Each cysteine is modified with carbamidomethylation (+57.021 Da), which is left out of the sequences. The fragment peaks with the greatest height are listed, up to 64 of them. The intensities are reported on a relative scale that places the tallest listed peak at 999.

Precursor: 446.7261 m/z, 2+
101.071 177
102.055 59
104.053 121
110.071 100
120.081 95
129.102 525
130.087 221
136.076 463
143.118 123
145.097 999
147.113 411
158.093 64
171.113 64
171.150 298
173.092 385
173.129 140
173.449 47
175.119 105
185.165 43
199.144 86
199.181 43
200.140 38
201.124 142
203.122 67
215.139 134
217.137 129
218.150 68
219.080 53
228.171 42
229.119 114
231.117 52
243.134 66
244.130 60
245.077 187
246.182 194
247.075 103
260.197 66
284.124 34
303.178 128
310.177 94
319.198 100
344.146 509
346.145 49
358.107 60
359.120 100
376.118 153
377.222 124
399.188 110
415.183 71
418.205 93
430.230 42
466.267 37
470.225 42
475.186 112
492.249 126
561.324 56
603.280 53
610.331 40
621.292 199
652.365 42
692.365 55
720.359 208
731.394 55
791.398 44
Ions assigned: y1 +K 147.113 | y2 +V 246.182 | y3 +M 377.222 | y4 +D 492.249 | y5 +E 621.292 | y6 +V 720.359 | y7 +A 791.398 | b2 +TA 173.092 | y1-H2O 129.102 | y1-NH3 130.087 | y2-H2O 228.171 | y5-H2O 603.280 | a2 145.097 | VED internal 344.146 | DMV internal 346.145 | EDM-H2O internal 358.107 | EDM internal 376.118 | AVED internal 415.183 | VEDM internal 475.186 | immonium E 102.055 | immonium M 104.053
Proposed peptide: TAVEDMVK [high]
Precursor error: +0.5 ppm | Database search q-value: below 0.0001 | Species: Fusobacterium nucleatum

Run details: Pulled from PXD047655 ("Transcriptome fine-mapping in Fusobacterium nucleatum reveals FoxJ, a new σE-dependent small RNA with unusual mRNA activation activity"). Taxon: Fusobacterium nucleatum subsp. nucleatum ATCC 23726. Enzyme used for proteolysis: trypsin. Measured on Orbitrap Fusion (HCD).